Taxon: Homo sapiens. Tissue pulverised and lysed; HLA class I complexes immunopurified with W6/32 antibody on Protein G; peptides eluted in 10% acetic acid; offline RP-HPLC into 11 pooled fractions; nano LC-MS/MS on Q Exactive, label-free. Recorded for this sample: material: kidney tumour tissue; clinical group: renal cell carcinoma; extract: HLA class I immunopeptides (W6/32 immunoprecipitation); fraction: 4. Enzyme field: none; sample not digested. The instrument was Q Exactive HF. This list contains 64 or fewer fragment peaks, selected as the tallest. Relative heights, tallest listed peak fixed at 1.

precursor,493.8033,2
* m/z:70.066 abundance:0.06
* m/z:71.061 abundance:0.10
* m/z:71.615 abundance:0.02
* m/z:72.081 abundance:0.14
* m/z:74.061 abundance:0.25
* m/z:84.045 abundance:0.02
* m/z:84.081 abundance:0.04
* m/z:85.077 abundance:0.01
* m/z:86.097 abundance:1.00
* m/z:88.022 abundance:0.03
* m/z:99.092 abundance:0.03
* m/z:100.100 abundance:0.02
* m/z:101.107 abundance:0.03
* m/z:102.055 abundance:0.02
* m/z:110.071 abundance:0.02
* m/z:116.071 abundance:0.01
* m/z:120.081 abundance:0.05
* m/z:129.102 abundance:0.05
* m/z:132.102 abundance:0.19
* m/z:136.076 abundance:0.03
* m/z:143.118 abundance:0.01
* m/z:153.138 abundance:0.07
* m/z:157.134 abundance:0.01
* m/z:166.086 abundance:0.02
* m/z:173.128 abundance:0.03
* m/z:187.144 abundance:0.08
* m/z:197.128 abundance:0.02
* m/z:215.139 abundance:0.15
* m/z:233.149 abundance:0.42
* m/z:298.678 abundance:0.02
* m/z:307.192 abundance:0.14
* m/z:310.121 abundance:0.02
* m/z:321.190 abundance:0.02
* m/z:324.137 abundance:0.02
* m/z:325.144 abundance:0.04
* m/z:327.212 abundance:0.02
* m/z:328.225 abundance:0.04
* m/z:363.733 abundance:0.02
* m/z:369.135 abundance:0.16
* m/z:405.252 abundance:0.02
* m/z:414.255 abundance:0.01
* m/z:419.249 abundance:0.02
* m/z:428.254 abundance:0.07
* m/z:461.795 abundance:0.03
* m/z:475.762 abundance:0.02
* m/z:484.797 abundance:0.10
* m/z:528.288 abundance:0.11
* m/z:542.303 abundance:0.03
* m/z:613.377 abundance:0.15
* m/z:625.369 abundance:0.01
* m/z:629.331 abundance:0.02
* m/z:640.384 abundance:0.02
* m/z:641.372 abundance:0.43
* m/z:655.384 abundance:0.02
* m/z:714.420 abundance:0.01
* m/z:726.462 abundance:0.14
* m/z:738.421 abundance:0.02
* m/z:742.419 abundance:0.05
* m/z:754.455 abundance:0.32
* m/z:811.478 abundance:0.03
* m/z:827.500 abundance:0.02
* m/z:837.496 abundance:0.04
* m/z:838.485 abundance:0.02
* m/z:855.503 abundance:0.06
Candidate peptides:
  GIRNSLLTI (0.45)
  VARSNILTL (0.35)
  anything else (0.20)
The evidence is split between these peptides.
Annotation, taking the likeliest candidate: 74.061 imm T, 86.097 imm L/I, 132.102 y1, 143.118 a2, 215.139 y2-H2O, 233.149 y2, 321.190 b6++, 327.212 b3, 328.225 y3-H2O, 419.249 b8-H2O++, 428.254 b8++, 484.797 prec-H2O++, 528.288 b5, 613.377 a6, 641.372 b6, 726.462 a7, 754.455 b7, 837.496 b8-H2O, 855.503 b8